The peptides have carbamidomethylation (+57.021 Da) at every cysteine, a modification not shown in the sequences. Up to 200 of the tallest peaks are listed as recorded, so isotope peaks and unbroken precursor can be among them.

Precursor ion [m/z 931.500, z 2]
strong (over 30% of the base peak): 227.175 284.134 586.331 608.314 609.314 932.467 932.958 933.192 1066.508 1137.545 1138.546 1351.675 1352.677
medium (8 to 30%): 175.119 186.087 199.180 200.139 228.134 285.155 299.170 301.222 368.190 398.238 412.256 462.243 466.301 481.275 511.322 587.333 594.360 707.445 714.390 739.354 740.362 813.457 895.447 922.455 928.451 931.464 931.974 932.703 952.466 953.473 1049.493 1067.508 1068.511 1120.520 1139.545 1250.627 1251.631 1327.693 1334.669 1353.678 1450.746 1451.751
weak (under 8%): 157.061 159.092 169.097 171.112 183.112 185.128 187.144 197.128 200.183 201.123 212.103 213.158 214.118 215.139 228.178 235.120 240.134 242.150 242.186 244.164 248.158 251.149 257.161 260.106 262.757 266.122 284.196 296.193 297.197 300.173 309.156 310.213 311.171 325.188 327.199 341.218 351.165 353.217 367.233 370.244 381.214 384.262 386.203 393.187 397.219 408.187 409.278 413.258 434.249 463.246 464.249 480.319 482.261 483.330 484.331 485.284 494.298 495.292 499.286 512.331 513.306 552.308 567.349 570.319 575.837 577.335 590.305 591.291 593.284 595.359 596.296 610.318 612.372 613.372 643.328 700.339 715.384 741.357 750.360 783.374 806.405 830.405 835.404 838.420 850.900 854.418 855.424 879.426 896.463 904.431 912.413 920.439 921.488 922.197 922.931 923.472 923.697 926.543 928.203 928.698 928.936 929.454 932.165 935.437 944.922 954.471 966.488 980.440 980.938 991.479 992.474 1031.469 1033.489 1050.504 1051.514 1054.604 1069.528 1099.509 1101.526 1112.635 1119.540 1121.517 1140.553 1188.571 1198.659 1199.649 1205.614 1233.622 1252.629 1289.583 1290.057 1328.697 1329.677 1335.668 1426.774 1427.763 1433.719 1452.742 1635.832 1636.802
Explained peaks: [(284.134, "y2"), (397.219, "y3"), (608.314, "y5"), (739.354, "y6"), (838.420, "y7"), (895.447, "y8"), (952.466, "y9"), (1066.508, "y10"), (1137.545, "y11"), (1250.627, "y12"), (1351.675, "y13"), (1450.746, "y14"), (1635.832, "y16"), (227.175, "b2"), (284.196, "b3"), (412.256, "b4"), (511.322, "b5"), (612.372, "b6"), (266.122, "y2-H2O"), (591.291, "y5-NH3"), (935.437, "y9-NH3"), (1120.520, "y11-NH3"), (1433.719, "y14-NH3"), (494.298, "b5-NH3"), (594.360, "b6-H2O"), (707.445, "b7-H2O"), (199.180, "a2"), (384.262, "a4"), (483.330, "a5"), (171.112, "int LG"), (183.112, "int VT-H2O"), (185.128, "int IA"), (186.087, "int GQ"), (187.144, "int TI-CO"), (197.128, "int TI-H2O"), (200.139, "int QV-CO"), (201.123, "int VT"), (212.103, "int PN"), (214.118, "int GGV"), (215.139, "int TI"), (228.134, "int QV"), (251.149, "int IH"), (285.155, "int GQV"), (299.170, "int LGQ"), (325.188, "int PNI"), (386.203, "int GQVT"), (398.238, "int LGQV"), (462.243, "int PNIH"), (200.183, "a2 iso1"), (228.178, "b2 iso1"), (300.173, "int LGQ iso1"), (413.258, "b4 iso1"), (463.246, "int PNIH iso1"), (484.331, "a5 iso1"), (512.331, "b5 iso1"), (595.359, "b6-H2O iso1"), (609.314, "y5 iso1"), (610.318, "y5 iso2"), (613.372, "b6 iso1"), (740.362, "y6 iso1"), (953.473, "y9 iso1"), (954.471, "y9 iso2"), (1067.508, "y10 iso1"), (1068.511, "y10 iso2"), (1121.517, "y11-NH3 iso1"), (1138.546, "y11 iso1"), (1139.545, "y11 iso2"), (1140.553, "y11 iso3"), (1251.631, "y12 iso1"), (1252.629, "y12 iso2"), (1352.677, "y13 iso1"), (1353.678, "y13 iso2"), (1451.751, "y14 iso1"), (1452.742, "y14 iso2")]
Best candidate: LLGQVTIANGGVMPNIHQ
Confidence in the match: 0.50
Not ruled out: ILGQVTIANGGVMPNIHQ [0.50]

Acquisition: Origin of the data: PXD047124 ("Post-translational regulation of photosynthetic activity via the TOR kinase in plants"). Sample species: Nicotiana benthamiana. Conditions of this sample: material: leaf; treatment: vehicle (DMSO). Cleaved with trypsin. Fragment spectra were generated by HCD and measured on Q Exactive.